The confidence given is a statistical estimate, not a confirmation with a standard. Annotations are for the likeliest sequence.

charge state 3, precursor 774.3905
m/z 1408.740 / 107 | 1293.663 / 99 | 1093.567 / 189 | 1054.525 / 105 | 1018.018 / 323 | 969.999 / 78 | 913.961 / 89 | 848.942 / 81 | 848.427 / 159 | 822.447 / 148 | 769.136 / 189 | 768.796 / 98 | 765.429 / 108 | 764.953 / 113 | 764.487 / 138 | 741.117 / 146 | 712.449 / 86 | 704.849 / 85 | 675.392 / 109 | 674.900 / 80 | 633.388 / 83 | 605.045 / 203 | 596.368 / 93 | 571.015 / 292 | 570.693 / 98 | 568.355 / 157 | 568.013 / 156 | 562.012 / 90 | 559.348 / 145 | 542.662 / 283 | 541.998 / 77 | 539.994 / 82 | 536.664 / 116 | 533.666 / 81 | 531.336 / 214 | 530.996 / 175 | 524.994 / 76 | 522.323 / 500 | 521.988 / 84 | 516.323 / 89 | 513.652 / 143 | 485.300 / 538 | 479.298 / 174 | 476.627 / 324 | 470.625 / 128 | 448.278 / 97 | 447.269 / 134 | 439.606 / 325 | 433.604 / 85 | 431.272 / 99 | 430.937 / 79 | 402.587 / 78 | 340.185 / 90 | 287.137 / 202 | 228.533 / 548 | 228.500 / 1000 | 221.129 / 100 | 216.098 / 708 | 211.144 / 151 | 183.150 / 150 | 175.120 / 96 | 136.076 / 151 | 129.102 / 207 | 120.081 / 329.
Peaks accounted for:
120.081  imm. F
129.102  y1-H2O
216.098  b2
287.137  b3
340.185  internal-PLE
447.269  y4
704.849  y13²⁺
822.447  y7
848.427  y16²⁺
1018.018  y19²⁺
1093.567  y10
1293.663  y12
Top candidate: SQAPLESSLDSLGDVFLDSGRK
Match confidence: strong
PTMs: none | Molecular formula: C99H161N27O37 | Error: -2.2 ppm | Protein's organism: Homo sapiens | Measured neutral mass: 2320.150 Da

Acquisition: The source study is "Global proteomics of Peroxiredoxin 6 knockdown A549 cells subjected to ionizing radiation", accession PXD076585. Sample organism: Homo sapiens. Conditions of this sample: strain: A549; material: cells. Protein cleavage by trypsin. The spectra come from Orbitrap Exploris 480, and fragmentation was by HCD.